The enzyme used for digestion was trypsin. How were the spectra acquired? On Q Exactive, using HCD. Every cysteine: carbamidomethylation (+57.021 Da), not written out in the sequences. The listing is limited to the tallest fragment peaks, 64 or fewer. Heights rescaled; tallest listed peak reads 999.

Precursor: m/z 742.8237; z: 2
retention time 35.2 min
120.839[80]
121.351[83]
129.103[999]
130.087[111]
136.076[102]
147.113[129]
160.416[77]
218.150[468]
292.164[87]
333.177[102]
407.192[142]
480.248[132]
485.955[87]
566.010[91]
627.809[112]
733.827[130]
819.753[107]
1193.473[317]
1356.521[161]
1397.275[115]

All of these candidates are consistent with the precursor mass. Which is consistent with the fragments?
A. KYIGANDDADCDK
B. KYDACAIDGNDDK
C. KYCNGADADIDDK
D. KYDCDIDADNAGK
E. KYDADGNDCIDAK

Select E (KYDADGNDCIDAK). b and y ions matched to peaks: 4 for A, 5 for B, 4 for C, 5 for D and 7 for E.

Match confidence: almost certain
What each peak is: y1-H2O at 129.103 | y2 at 218.150 | y11 at 1193.473 | y12 at 1356.521 | b3 at 407.192 | precursor-H2O^2 at 733.827 | y1 at 147.113 | y1-NH3 at 130.087 | imm Y at 136.076 | y3 at 333.177 | b2 at 292.164